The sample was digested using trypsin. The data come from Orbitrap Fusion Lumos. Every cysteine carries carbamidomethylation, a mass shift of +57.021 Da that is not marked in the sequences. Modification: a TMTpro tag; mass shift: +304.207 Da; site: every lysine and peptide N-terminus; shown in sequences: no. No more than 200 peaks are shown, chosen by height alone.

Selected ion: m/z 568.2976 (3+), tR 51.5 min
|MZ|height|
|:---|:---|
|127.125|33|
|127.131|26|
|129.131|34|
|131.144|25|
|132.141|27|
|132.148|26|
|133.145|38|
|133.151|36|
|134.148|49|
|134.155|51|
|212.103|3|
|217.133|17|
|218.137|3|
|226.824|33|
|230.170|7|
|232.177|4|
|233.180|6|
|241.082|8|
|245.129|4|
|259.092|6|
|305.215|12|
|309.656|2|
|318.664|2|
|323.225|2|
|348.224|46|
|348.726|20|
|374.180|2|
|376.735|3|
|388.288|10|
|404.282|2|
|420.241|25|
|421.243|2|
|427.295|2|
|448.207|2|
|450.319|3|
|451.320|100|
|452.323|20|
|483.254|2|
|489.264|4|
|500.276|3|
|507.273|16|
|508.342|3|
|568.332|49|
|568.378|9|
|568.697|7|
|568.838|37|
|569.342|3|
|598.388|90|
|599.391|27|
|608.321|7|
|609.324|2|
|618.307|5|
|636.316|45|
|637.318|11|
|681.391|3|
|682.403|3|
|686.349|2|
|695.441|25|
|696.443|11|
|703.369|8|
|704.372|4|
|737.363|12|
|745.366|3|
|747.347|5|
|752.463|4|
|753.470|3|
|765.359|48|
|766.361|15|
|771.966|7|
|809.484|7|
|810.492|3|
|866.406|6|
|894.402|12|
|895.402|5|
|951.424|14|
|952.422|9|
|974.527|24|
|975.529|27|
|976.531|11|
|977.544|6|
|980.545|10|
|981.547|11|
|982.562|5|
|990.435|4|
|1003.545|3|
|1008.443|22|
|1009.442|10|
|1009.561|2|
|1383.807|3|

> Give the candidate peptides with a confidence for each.
DSEEEGGPFK (confidence 0.99)

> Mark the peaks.
451.32 (y1) | 598.39 (y2) | 695.44 (y3) | 348.22 (y3(2+)) | 752.46 (y4) | 376.74 (y4(2+)) | 809.48 (y5) | 420.24 (b1) | 507.27 (b2) | 636.32 (b3) | 765.36 (b4) | 894.40 (b5) | 951.42 (b6) | 1008.44 (b7) | 489.26 (b2-H2O) | 618.31 (b3-H2O) | 747.35 (b4-H2O) | 990.44 (b7-H2O) | 608.32 (a3) | 737.36 (a4) | 866.41 (a5) | 212.10 (int. GGP) | 217.13 (int. PF-CO) | 241.08 (int. EE-H2O) | 245.13 (int. PF) | 259.09 (int. EE) | 305.22 (cleaved tag) | 127.13 (reporter) | 127.13 (reporter) | 129.13 (reporter) | 131.14 (reporter) | 132.14 (reporter) | 132.15 (reporter) | 133.15 (reporter) | 133.15 (reporter) | 134.15 (reporter) | 134.16 (reporter) | 218.14 (int. PF-CO isotope) | 348.73 (y3(2+) isotope) | 421.24 (b1 isotope) | 452.32 (y1 isotope) | 599.39 (y2 isotope) | 609.32 (a3 isotope) | 637.32 (b3 isotope) | 696.44 (y3 isotope) | 753.47 (y4 isotope) | 766.36 (b4 isotope) | 810.49 (y5 isotope) | 895.40 (b5 isotope) | 952.42 (b6 isotope) | 1009.44 (b7 isotope)

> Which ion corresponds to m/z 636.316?
For m/z 636.316, the assignment is b3: the first 3 residues (DSE), charge 1+.

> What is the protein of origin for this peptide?
General secretory pathway protein K (Bd1587, Q6MMN9), residues 272 to 281.

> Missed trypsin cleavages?
No site was missed.